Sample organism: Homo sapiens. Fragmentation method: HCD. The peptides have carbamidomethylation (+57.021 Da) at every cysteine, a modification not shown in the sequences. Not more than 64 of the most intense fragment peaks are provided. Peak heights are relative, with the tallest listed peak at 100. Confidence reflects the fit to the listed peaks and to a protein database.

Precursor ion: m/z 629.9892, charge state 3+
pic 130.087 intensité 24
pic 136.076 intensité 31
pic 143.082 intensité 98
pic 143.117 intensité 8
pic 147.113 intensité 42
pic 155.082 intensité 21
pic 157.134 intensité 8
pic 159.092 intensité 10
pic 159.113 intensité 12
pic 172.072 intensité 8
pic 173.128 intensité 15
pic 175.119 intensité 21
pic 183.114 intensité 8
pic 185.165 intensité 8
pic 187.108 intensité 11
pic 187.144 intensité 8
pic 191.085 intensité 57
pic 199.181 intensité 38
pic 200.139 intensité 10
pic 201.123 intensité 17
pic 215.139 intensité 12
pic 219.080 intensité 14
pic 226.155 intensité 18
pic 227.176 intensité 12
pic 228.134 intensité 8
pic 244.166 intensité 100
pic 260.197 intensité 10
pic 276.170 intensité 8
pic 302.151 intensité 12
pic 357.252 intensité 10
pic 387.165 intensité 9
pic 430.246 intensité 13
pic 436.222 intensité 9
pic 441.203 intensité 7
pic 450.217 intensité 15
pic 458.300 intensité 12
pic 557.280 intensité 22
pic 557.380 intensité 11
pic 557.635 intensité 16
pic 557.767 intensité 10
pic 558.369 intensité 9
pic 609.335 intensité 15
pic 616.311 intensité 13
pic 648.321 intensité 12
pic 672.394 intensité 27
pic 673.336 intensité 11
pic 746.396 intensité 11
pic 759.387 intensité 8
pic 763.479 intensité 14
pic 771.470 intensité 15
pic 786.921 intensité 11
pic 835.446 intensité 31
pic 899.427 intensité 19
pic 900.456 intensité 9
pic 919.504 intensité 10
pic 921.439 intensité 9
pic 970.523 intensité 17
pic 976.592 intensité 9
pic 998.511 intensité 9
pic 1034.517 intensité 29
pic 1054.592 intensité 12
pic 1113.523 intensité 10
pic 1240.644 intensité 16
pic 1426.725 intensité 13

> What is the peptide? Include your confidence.
SMPGFKGEGPEVDVTLPK (confidence 99%)

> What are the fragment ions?
147.113 → y1
244.166 → y2
357.252 → y3
458.300 → y4
672.394 → y6
771.470 → y7
1054.592 → y10
1240.644 → y12
786.921 → y15(2+)
835.446 → y16(2+)
219.080 → b2
648.321 → b6
130.087 → y1-17
226.155 → y2-18
191.085 → a2
302.151 → internal PGF
430.246 → internal PGFK
441.203 → internal PEVD
616.311 → internal PGFKGE

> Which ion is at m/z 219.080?
m/z 219.080: b2, the first 2 residues (SM), charge 1+.

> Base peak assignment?
The annotation at m/z 244.166 is y2, which stands for the last 2 residues (PK), charge 1+.

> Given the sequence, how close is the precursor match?
Since the calculated m/z is 629.9889, the error works out to +0.5 ppm.